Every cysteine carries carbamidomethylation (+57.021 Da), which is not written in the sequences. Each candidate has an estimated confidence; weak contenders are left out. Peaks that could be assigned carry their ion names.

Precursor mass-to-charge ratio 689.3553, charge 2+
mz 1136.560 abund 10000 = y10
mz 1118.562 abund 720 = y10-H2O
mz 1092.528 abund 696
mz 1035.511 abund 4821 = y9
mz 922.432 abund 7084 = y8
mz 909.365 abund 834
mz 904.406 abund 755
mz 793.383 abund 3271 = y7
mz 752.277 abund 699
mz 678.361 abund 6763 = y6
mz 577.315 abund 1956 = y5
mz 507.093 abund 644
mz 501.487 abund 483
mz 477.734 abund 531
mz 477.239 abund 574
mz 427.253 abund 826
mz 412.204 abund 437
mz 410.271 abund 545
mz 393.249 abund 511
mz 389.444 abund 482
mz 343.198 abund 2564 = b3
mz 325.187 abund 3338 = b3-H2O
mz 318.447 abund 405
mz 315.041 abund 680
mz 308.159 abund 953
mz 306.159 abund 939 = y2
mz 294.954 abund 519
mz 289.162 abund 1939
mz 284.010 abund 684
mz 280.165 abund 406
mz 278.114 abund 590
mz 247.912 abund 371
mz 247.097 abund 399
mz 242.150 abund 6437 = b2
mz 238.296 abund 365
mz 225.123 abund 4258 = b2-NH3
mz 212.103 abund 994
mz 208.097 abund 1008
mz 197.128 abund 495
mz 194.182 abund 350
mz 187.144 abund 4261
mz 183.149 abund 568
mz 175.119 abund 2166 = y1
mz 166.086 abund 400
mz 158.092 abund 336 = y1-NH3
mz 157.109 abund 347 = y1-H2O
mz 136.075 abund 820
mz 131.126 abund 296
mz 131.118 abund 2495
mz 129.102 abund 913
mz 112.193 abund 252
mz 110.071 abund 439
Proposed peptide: IQTIEDTGTIMR
How sure: 99%
Could also be: nothing close
Modified residues: none
Backbone bonds with an ion: 8 of 11
Protein: Coiled-coil domain-containing protein 22 (CCDC22, O60826)
Taxon: Homo sapiens
Observed mass: 1376.696 Da
Order not fixed by the main ion series: I1-Q2, G8-I10

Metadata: Sampled organism(s): Homo sapiens. Fragment ions were generated by HCD.